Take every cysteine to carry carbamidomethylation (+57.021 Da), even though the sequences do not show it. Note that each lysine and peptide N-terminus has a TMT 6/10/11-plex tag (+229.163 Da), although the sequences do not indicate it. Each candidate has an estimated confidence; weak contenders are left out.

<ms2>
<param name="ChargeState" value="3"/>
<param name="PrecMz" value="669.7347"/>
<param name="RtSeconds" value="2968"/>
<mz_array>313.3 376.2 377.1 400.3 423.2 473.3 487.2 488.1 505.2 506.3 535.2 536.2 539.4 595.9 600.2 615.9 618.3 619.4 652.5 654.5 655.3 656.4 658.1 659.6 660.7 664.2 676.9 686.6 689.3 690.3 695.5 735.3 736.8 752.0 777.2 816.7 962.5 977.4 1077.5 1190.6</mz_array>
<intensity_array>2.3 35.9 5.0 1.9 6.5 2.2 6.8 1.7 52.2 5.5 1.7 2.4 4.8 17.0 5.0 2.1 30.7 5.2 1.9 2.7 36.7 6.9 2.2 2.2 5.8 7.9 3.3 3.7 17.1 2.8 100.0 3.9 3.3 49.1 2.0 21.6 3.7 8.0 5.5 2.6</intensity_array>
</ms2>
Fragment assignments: 376.2 = y1; 505.2 = y2; 618.3 = y3; 689.3 = y4; 676.9 = y10^2; 655.3 = b5; 962.5 = b8; 1077.5 = b9; 539.4 = b9^2; 1190.6 = b10; 595.9 = b10^2; 695.5 = b12^2; 752.0 = b13^2; 816.7 = b14^2; 487.2 = y2-H2O; 600.2 = y3-H2O; 377.1 = y1 M+1; 506.3 = y2 M+1; 619.4 = y3 M+1; 656.4 = b5 M+1; 690.3 = y4 M+1
Best match: PGASLPPLDLQALEK (prob. 99%)
Elemental formula: C86[13C]8H157N19[15N]2O26
Precursor error: +0.2 ppm
Intensity explained: 87%
Bond coverage: 8 of 14
Source protein: Pyruvate carboxylase, mitochondrial (PC, P11498)
Species: Homo sapiens
Residues the ladder does not order: P1-L5, P6-L8

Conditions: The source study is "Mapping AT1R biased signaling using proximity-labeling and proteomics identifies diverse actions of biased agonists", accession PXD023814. The biological source of the sample is Homo sapiens. The study maps proteins near the angiotensin II type 1 receptor (AT1R) after stimulation with six ligands of different bias (full agonist, partial agonist, G protein-biased and beta-arrestin-biased agonists) at 90 s, 10 min and 60 min, using APEX peroxidase proximity labeling in receptor-overexpressing cells. Biotinylated proteins were enriched and quantified by multiplexed TMT proteomics, with four independent experiments per time point. Recorded for this sample: material: cells (streptavidin-enriched proximity-labeled proteins); genotype: doxycycline-inducible AT1R-APEX overexpression; extract: biotin-streptavidin enrichment; method: TMT multiplexed labeling, Orbitrap. enzyme=trypsin. MS/MS fragmentation: CID. The fragment scans are low resolution (about ±0.5 m/z).